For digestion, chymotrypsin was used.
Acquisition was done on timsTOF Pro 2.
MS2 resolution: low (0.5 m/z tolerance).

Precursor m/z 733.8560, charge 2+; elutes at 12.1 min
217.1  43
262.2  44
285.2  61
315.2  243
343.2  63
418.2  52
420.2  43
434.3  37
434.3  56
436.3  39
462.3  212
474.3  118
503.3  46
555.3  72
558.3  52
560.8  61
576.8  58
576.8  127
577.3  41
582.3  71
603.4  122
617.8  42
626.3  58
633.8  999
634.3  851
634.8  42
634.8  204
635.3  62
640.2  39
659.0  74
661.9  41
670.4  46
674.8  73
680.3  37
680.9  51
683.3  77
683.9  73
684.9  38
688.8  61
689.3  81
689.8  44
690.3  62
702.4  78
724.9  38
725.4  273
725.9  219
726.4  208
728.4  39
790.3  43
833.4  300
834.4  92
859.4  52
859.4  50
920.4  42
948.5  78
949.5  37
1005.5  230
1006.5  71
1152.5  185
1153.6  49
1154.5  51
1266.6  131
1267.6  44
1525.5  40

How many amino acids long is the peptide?
Residue count: 13.

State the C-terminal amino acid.
Q (glutamine).

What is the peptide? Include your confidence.
TVNFGDTEEAKKQ
Confidence: 0.99

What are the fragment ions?
b(3): 315.2
a(4): 434.3
b(4): 462.3
y(4): 474.3
y(9)++: 503.3
y(10)++: 576.8
y(5): 603.4
y(11)++: 633.8
b(6): 634.3
y(12)++: 683.3
precursor-H2O++: 724.9
y(7): 833.4
y(7) iso1: 834.4
y(8): 948.5
y(8) iso1: 949.5
y(9): 1005.5
y(9) iso1: 1006.5
y(10): 1152.5
y(10) iso1: 1153.6
y(11): 1266.6
y(11) iso1: 1267.6